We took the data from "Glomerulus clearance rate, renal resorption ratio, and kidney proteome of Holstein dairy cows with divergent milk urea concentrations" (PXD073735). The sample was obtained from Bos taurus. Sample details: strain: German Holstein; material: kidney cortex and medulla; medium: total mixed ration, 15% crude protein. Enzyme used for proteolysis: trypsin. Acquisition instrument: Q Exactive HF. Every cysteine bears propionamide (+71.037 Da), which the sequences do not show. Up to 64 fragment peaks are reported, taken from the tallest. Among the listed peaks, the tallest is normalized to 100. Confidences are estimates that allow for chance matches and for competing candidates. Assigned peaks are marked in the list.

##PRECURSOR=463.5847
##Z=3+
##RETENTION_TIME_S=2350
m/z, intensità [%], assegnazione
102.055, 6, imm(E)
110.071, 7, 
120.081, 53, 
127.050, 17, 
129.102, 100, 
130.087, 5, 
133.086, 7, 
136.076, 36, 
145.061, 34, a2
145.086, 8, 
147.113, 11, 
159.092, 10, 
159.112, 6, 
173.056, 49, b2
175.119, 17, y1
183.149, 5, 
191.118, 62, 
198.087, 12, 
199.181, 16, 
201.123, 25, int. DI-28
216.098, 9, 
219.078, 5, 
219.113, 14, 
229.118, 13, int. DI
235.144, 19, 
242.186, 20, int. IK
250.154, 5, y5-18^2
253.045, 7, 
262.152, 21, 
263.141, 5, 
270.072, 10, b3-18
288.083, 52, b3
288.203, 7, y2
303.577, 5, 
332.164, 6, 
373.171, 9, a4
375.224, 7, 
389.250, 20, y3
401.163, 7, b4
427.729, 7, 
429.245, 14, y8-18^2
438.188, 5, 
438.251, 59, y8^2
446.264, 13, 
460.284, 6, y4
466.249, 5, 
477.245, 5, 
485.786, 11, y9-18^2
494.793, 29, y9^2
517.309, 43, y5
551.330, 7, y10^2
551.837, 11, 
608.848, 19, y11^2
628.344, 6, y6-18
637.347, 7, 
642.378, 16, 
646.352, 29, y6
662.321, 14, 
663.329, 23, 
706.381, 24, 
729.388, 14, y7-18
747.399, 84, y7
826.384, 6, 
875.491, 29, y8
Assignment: DGDIIKTEGATLR
Confidence in the match: very high
Mods: none
Formula: C58H101N17O22
Theoretical neutral mass: 1387.7307 Da
Bond coverage: 11 of 12
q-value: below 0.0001
Taxon: Bos taurus
Neutral mass: 1387.732 Da